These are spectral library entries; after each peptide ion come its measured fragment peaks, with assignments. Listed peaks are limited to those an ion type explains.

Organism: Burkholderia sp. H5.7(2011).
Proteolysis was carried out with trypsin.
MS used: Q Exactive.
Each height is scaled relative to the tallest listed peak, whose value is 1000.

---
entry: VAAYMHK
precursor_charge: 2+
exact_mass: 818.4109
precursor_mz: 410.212
peak_list:
  72.0815: 1000  # imm V
  84.0814: 133  # imm K-NH3
  110.0718: 182  # imm H
  115.0871: 26  # AA-CO internal
  129.1024: 133  # y1-H2O
  130.0866: 44  # y1-NH3
  136.0759: 52  # imm Y
  143.0818: 22  # AA internal
  143.1181: 312  # a2
  147.1128: 61  # y1
  171.1129: 205  # b2
  242.1516: 23  # b3
  266.1618: 93  # y2-H2O
  269.1077: 39  # MH internal
  284.1713: 152  # y2
  306.1472: 10  # AAY internal
  415.2121: 49  # y3
  578.2805: 29  # y4
  649.3176: 43  # y5
  720.3521: 11  # y6
Posterior probability: 99%

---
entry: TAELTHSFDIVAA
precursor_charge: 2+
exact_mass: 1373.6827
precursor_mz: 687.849
peak_list:
  110.0715: 64  # imm H
  120.0808: 117  # imm F
  143.1173: 86  # VA-CO internal
  145.0968: 129  # a2
  161.0917: 507  # y2
  171.1123: 168  # VA internal
  173.0923: 132  # b2
  185.1643: 67  # IV-CO internal
  213.1600: 25  # IV internal
  260.1612: 48  # y3
  302.1349: 54  # b3
  487.1927: 70  # HSFD internal
  501.7305: 146  # b9++
  625.3320: 27  # a6
  635.3164: 52  # b6-H2O
  653.3217: 57  # b6
  722.3439: 19  # b7-H2O
  740.3618: 92  # b7
  869.4029: 54  # b8-H2O
  887.4264: 63  # b8
  984.4436: 70  # b9-H2O
  1002.4509: 1000  # b9
  1087.5496: 106  # a10
  1097.5165: 54  # b10-H2O
  1115.5341: 643  # b10
  1214.6138: 123  # b11
Posterior probability: 99%

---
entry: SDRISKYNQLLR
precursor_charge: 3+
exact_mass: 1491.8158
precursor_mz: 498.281
peak_list:
  112.0871: 43  # imm R-NH3
  136.0756: 1000  # imm Y
  158.0916: 84  # y1-NH3
  175.1190: 531  # y1
  216.1341: 88  # SK internal
  271.1762: 71  # y2-NH3
  278.1128: 64  # YN internal
  288.2030: 321  # y2
  359.1665: 206  # b3
  401.2868: 491  # y3
  416.7192: 377  # b7-H2O++
  425.7240: 199  # b7++
  430.9272: 165  # y10+++
  472.2531: 111  # b4
  474.2349: 72  # b8-NH3++
  482.7445: 117  # b8++
  492.2719: 78  # prec-H2O+++
  492.6046: 428  # prec-NH3+++
  512.3207: 132  # y4-NH3
  529.3464: 472  # y4
  531.2857: 43  # a5
  538.2617: 43  # b9-NH3++
  559.2827: 269  # b5
  626.3552: 142  # y5-NH3
  687.3800: 565  # b6
  806.4529: 277  # y6
  850.4355: 108  # b7
Posterior probability: 99%

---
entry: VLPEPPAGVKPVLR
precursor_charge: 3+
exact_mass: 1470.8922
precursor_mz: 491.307
peak_list:
  169.0976: 13  # PA internal
  175.1192: 57  # y1
  185.1651: 234  # a2
  195.1131: 13  # PP internal
  199.1080: 186  # PE-CO internal
  213.1597: 60  # b2
  226.1188: 11  # PAG internal
  227.1030: 123  # PE internal
  242.6659: 28  # y4++
  266.1492: 20  # PPA internal
  323.1720: 14  # PPAG internal
  324.1551: 16  # PEP internal
  325.1882: 12  # PAGV internal
  384.7566: 12  # y7++
  420.2777: 31  # y8++
  420.5876: 61  # y12+++
  422.2399: 36  # PPAGV internal
  468.8040: 288  # y9++
  484.3246: 169  # y4
  517.3300: 1000  # y10++
  549.2680: 19  # PEPPAG internal
  550.3335: 31  # PPAGVK internal
  572.8476: 60  # y11-H2O++
  581.8494: 13  # y11++
  612.4216: 39  # y5
  630.3782: 23  # y12++
  768.5082: 40  # y7
  839.5518: 58  # y8
  936.5997: 118  # y9
  1033.6538: 54  # y10
Posterior probability: 99%

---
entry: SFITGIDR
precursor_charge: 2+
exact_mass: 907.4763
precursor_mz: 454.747
peak_list:
  74.0608: 33  # imm T
  86.0971: 1000  # imm L/I
  112.0875: 35  # imm R-NH3
  120.0811: 215  # imm F
  143.1180: 83  # GI-CO internal
  158.0930: 44  # y1-NH3
  171.1134: 46  # GI internal
  175.1192: 389  # y1
  187.1441: 76  # IT-CO internal
  197.1281: 40  # IT-H2O internal
  207.1130: 989  # a2
  215.1389: 79  # IT internal
  235.1080: 397  # b2
  273.1199: 51  # y2-NH3
  460.2515: 276  # y4
  544.2734: 34  # y5-NH3
  561.2994: 740  # y5
  656.3774: 40  # y6-H2O
  674.3839: 567  # y6
Posterior probability: 99%

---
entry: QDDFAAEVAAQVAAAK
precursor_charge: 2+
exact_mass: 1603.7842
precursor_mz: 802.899
peak_list:
  120.0808: 1000  # imm F
  129.1022: 430  # y1-H2O
  147.1129: 174  # y1
  201.1228: 119  # y2-NH3
  216.0980: 119  # a2
  218.1489: 116  # y2
  226.0834: 121  # b2-H2O
  227.0660: 103  # b2-NH3
  244.0928: 141  # b2
  289.1866: 180  # y3
  341.1085: 108  # b3-H2O
  342.0912: 163  # b3-NH3
  359.1195: 440  # b3
  360.2237: 319  # y4
  449.1674: 131  # DDFA internal
  489.1629: 521  # b4-NH3
  506.1890: 167  # b4
  560.2007: 329  # b5-NH3
  658.3834: 181  # y7
  729.4271: 817  # y8
  793.8981: 451  # prec-H2O++
  828.4900: 530  # y9
  957.5352: 652  # y10
  1028.5728: 706  # y11
  1099.6042: 563  # y12
Posterior probability: 99%